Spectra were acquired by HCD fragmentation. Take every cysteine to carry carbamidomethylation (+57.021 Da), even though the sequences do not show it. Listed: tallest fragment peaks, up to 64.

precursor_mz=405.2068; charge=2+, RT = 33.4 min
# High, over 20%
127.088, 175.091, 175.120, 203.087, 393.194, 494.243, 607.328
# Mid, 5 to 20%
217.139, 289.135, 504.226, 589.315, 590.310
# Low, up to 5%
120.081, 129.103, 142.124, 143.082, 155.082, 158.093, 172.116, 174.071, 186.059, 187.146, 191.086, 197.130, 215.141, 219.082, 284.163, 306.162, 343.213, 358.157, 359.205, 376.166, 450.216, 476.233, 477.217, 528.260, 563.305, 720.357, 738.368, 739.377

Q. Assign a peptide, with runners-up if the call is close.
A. AMLTSMR (confidence 0.99)

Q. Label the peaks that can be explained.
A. y1-NH3 = 158.09, a2 = 175.09, y1 = 175.12, LT-CO internal = 187.15, SM-CO internal = 191.09, LT-H2O internal = 197.13, b2 = 203.09, LT internal = 215.14, SM internal = 219.08, y2-NH3 = 289.14, y2 = 306.16, y3-NH3 = 376.17, y3 = 393.19, y4-H2O = 476.23, y4-NH3 = 477.22, y4 = 494.24, y5-H2O = 589.32, y5 = 607.33, y6-H2O = 720.36, y6 = 738.37

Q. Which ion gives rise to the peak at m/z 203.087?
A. What appears at m/z 203.087 is b2, namely the first 2 residues (AM), charge 1+.

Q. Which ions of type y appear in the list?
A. y1, y2, y3, y4, y5 and y6.

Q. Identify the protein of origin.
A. Protein unc-45 homolog A (UNC45A, Q9H3U1), residues 843 to 849.